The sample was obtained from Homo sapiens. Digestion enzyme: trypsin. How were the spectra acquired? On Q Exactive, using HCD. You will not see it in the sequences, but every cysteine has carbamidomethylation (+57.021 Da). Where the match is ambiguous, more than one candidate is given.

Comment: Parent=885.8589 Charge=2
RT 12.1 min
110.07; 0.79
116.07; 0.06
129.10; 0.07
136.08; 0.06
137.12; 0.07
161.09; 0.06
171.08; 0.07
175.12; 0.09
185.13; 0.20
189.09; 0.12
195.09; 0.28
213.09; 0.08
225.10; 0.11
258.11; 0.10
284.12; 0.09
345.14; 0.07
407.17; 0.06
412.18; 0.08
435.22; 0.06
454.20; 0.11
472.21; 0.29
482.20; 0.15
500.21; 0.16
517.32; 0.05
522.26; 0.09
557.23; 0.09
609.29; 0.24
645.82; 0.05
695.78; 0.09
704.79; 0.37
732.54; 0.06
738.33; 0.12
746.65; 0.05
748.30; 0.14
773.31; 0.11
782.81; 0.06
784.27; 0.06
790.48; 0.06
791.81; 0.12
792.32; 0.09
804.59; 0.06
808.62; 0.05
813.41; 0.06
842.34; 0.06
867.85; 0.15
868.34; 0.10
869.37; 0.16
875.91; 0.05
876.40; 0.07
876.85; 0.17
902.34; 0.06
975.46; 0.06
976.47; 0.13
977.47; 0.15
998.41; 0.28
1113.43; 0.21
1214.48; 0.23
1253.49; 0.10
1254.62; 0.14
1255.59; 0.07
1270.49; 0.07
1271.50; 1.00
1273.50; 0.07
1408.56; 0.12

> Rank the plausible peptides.
STSSHGTDEMESSSYR[+10.0083] (prob. 0.99)

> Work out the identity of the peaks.
  110.07 immonium H
  136.08 immonium Y
  161.09 a2+
  171.08 b2-H2O+
  185.13 y1+
  189.09 b2+
  195.09 HG internal
  225.10 SH internal
  258.11 b3-H2O+
  345.14 b4-H2O+
  435.22 y3+
  472.21 a5+
  482.20 b5-H2O+
  500.21 b5+
  522.26 y4+
  557.23 b6+
  609.29 y5+
  695.78 y12-H2O++
  704.79 y12++
  738.33 y6+
  748.30 y13++
  773.31 b8+
  782.81 y14-H2O++
  791.81 y14++
  842.34 y15++
  869.37 y7+
  876.85 p-H2O++
  902.34 b9+
  998.41 y8+
  1113.43 y9+
  1214.48 y10+
  1253.49 y11-H2O+
  1271.50 y11+
  1408.56 y12+

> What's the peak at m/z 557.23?
The ion b6+ accounts for m/z 557.23: the first 6 residues (STSSHG), charge 1+.

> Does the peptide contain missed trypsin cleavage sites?
No missed cleavages.

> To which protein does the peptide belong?
PHD finger protein 6 (PHF6, Q8IWS0), residues 181 to 196.

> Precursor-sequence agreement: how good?
The theoretical m/z is 885.8592, which gives an error of -0.3 ppm.